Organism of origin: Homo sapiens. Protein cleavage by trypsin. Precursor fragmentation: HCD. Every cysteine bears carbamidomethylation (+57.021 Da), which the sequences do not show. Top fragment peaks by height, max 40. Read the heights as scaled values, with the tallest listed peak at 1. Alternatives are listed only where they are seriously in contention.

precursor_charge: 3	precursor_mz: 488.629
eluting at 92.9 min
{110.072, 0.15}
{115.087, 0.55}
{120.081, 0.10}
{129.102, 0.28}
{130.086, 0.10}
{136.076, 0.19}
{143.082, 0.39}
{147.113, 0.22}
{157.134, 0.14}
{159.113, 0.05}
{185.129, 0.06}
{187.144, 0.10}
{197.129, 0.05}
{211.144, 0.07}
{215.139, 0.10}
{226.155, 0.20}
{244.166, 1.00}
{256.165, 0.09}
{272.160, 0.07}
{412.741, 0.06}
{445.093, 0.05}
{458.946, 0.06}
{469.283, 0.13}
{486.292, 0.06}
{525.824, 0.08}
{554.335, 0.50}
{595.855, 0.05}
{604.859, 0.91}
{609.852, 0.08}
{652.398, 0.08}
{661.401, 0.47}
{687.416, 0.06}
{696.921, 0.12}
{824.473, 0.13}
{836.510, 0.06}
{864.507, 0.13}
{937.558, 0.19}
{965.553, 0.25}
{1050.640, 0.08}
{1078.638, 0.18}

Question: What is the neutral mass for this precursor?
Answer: First m/z − 1.00728, then × 3: 1462.865 Da.

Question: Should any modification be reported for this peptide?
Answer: Negative.

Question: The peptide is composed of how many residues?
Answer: The peptide has 14 residues.

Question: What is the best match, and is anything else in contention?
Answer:
1) AALTGLLHRTSVPK, firm

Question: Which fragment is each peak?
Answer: 147.113: y1; 244.166: y2; 687.416: y6; 824.473: y7; 412.741: y7++; 937.558: y8; 469.283: y8++; 1050.640: y9; 525.824: y9++; 554.335: y10++; 604.859: y11++; 661.401: y12++; 696.921: y13++; 143.082: b2; 256.165: b3; 129.102: y1-H2O; 130.086: y1-NH3; 226.155: y2-H2O; 595.855: y11-H2O++; 652.398: y12-H2O++; 115.087: a2; 157.134: int(AL-CO); 185.129: int(AL); 187.144: int(LT-CO); 197.129: int(VP); 215.139: int(LT); 272.160: int(LTG); 110.072: imm(H)

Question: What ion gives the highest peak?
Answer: The peak at m/z 244.166 is assigned to y2, which represents the last 2 residues (PK), charge 1+.